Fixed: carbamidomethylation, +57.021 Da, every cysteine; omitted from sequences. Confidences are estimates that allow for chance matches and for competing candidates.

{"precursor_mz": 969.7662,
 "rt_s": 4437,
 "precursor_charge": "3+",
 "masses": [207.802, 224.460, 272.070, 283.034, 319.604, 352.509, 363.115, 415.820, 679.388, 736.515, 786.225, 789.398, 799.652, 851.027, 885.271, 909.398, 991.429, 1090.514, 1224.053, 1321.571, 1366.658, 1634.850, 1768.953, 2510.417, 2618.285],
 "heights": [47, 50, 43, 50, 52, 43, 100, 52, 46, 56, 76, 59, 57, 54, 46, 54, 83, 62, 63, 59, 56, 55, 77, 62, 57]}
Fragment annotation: 991.429 y9 | 1090.514 y10 | 363.115 b3 | 1321.571 b12 | 909.398 b16++ | 1224.053 b22++
Shortlist:
1) MACVDASTKDELHMVEVEGQDTEGQK	60%

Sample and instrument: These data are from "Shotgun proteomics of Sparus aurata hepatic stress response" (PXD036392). The specimen is from Sparus aurata. Enzyme: trypsin. The data come from Q Exactive.